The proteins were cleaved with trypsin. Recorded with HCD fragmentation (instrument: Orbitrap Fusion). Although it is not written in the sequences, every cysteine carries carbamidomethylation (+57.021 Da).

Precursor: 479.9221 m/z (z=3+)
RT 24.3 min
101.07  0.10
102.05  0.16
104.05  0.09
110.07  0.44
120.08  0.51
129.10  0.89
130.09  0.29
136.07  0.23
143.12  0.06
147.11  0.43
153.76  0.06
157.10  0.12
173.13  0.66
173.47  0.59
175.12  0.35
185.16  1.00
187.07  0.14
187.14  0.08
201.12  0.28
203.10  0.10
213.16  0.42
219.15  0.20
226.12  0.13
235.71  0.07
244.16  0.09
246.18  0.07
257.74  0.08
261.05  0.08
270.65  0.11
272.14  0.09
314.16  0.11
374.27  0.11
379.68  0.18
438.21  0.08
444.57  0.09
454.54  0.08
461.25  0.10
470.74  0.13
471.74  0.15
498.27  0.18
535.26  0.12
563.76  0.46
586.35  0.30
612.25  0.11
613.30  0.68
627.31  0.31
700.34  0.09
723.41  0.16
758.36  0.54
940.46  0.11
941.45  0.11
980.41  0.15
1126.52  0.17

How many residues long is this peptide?
The peptide is 13 residues long.

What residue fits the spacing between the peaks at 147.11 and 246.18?
They sit 99.07 apart, and that matches valine (V) (residue mass 99.07).

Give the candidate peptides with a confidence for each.
VLVGEGCHPDKVK
Estimated confidence: high, 99%

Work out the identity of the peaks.
147.11 y1; 246.18 y2; 374.27 y3; 586.35 y5; 723.41 y6; 940.46 y8; 470.74 y8 2+; 535.26 y9 2+; 1126.52 y10; 563.76 y10 2+; 613.30 y11 2+; 213.16 b2; 129.10 y1-H2O; 130.09 y1-NH3; 185.16 a2; 102.05 imm(E); 110.07 imm(H)

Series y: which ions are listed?
y1, y2, y3, y5, y6, y8, y9, y10 and y11.

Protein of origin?
Filamin-C (H4Q32_018069, A0ABQ8LBE8), residues 782 to 794; number of other genes with the same peptide: 1.

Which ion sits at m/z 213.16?
Peak at m/z 213.16, assigned b2: the first 2 residues (VL), charge 1+.